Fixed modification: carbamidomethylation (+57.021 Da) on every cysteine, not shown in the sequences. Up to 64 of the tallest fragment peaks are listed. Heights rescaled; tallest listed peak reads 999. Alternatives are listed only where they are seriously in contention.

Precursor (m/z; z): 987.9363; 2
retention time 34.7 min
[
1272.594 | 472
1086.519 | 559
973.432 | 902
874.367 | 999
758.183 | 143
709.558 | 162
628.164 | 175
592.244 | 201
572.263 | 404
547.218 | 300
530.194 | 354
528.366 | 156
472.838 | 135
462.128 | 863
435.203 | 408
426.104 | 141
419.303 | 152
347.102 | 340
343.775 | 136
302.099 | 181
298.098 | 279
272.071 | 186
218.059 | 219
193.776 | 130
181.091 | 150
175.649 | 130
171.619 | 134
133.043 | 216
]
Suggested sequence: CGEDLQWLVGNMHCQK - confident, 99%
PTMs: only the fixed ones
Chemical formula: C82H127N25O26S3
Mass error: +1.7 ppm
Matched intensity: 68%
Residues whose order the peaks leave open: C1-G2, L5-Q6, G10-M12, C14-K16
Ion assignments: y3 435.20, y4 572.26, y7 874.37, y8 973.43, y9 1086.52, y10 1272.59, b2 218.06, b3 347.10, b4 462.13, a1 133.04, internal-HC 298.10, internal-GED 302.10

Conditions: Digest: trypsin. Run on Q Exactive.